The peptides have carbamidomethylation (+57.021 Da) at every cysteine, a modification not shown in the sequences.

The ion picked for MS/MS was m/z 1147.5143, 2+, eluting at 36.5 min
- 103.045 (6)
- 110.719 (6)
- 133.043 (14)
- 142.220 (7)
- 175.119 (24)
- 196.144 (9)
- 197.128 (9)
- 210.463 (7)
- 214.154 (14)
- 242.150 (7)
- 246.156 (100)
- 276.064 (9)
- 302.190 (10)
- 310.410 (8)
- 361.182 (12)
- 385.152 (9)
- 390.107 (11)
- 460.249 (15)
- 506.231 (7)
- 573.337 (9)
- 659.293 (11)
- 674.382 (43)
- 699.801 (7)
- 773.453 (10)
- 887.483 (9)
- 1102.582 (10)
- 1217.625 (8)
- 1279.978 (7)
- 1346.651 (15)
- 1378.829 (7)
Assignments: y(1) +R (175.119); y(2) +A (246.156); y(3) +D (361.182); y(4) +V (460.249); y(5) +I (573.337); y(6) +T (674.382); y(7) +V (773.453); y(10) +TNN (1102.582); y(12) +ED (1346.651); b(2) +QI (242.150); b(3)-NH3 (385.152); a(2) (214.154); internal-CD (276.064); internal-CDN (390.107); Imm-C(cam) (133.043)
Call: QICDNTSEEDTNNVTIVDAR, 99%
Modified residues: only the fixed ones | Molecular formula: C90H148N28O40S | Share of listed intensity explained: 72% | Protein match: Rhodanese domain-containing protein (PHATRDRAFT_17215, B7FRH3) | Stretches of unproven order: Q1-I2, C3-E8, E9-D10, T11-N13

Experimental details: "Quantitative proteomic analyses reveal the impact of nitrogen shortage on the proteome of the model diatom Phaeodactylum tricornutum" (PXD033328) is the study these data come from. Biological source: Phaeodactylum tricornutum. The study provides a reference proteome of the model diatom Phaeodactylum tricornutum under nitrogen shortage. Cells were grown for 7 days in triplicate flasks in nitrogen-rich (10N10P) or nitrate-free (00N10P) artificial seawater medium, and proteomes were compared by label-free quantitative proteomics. Experimental condition: strain: Pt1 CCMP2561; material: cells; time: 7 days. Enzyme: trypsin. Instrument: Q Exactive HF; fragmentation: HCD.